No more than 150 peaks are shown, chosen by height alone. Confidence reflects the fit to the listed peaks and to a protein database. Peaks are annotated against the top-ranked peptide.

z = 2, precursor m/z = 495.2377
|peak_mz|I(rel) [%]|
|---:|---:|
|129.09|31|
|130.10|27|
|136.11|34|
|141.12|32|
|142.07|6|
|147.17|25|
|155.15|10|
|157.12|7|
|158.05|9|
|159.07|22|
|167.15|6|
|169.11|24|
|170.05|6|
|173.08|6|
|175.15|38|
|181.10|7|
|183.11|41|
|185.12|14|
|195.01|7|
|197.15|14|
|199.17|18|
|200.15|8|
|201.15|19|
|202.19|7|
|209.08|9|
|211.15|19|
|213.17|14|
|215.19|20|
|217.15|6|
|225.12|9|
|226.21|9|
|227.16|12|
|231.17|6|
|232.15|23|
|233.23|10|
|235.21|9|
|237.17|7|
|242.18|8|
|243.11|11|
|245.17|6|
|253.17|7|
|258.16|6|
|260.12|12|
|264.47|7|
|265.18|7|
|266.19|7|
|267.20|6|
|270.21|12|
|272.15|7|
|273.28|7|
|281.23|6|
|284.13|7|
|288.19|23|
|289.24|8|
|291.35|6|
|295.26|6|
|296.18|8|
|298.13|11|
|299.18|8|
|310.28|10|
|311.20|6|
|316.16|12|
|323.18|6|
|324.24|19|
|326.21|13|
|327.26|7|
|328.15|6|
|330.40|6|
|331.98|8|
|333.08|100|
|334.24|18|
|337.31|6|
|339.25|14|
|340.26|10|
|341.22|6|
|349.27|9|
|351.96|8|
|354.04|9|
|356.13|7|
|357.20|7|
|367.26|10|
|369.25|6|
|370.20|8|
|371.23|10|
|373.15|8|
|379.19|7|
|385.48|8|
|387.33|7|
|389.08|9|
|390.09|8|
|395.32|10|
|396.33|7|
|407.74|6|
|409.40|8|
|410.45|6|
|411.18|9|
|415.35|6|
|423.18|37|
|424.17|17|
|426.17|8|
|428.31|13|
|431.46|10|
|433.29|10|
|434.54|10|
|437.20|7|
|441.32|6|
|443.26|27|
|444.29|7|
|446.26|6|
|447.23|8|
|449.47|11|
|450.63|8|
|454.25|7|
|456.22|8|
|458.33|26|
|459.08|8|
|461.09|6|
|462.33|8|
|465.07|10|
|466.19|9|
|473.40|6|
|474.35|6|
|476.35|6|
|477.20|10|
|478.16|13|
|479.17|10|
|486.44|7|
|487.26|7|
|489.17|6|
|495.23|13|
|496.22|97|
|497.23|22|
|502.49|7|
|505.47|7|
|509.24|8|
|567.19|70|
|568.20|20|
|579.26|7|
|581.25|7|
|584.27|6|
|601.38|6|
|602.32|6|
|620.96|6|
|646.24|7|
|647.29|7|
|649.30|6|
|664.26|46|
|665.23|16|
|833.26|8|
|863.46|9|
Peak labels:
mz,ion
136.11,imm Y
175.15,y1
183.11,a2
211.15,b2
232.15,y2
298.13,a3
326.21,b3
333.08,y3
423.18,b4
477.20,b5-NH3
567.19,y5
568.20,y5 isotope
664.26,y6
665.23,y6 isotope
Proposed sequence: [Ammonia-loss]-QVDPAYTGR [99%]
Modified residues: ammonia loss on the N-terminus; Theoretical neutral mass: 988.4614 Da; Explained intensity: 25%; Protein match: Epidermal growth factor receptor substrate 15-like 1 (Eps15l1, Q60902); Organism: Mus musculus

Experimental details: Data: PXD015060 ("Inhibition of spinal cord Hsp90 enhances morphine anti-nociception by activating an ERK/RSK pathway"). The origin of the sample is Mus musculus. The sample: material: spinal cord lysate; extract: SDS-PAGE gel slice, in-gel trypsin digest. Measured on Orbitrap Fusion Lumos. The fragment scans are low resolution (about ±0.5 m/z).